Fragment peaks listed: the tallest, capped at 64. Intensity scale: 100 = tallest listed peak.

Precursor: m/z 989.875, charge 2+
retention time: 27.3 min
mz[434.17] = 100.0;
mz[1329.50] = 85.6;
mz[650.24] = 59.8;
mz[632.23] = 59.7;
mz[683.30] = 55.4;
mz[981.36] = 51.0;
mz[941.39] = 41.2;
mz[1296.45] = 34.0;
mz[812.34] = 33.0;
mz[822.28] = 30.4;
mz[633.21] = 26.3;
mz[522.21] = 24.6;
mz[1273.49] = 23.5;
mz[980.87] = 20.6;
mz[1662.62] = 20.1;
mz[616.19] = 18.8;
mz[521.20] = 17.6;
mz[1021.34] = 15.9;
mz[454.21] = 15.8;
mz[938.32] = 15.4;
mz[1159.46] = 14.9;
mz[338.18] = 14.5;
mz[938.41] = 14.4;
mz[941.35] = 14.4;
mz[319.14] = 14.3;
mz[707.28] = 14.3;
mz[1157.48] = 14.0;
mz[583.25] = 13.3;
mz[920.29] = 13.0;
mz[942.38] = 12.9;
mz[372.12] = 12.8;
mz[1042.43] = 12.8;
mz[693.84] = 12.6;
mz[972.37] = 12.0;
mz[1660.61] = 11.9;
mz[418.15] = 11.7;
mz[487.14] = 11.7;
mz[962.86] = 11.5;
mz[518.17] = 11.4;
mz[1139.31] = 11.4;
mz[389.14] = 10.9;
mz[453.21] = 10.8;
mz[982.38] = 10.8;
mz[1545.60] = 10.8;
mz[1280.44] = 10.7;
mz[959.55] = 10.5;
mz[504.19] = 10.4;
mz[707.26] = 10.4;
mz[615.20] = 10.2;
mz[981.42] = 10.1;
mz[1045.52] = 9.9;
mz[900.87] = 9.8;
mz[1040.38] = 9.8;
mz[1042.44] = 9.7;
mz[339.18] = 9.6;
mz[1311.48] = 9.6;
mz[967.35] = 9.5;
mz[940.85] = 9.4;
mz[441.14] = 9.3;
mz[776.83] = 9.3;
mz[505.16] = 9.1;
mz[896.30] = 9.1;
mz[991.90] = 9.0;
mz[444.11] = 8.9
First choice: (cam)-FNDSEGDDTEETEDYR (likely, 75%); alternatively none of these (long shot, 25%)
Measured neutral mass: 1977.735 Da
Matched peaks: 338.18 (y2), 453.21 (y3), 683.30 (y5), 812.34 (y6), 941.39 (y7), 1042.43 (y8), 1157.48 (y9), 1329.50 (y11), 1545.60 (y13), 1660.61 (y14), 319.14 (b2), 434.17 (b3), 521.20 (b4), 650.24 (b5), 707.26 (b6), 822.28 (b7), 1296.45 (b11), 1311.48 (y11-H2O), 632.23 (b5-H2O), 633.21 (b5-NH3), 920.29 (b8-NH3), 1021.34 (b9-NH3), 980.87 (parent-H2O^2+), 981.36 (parent-NH3^2+)

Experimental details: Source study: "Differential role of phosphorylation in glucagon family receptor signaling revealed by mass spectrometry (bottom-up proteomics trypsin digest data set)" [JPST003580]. Organism(s): Homo sapiens. Conditions of this sample: strain: FreeStyle 293-F; material: cells; treatment: vehicle (DMSO); time: 10 min. Cleaved with trypsin.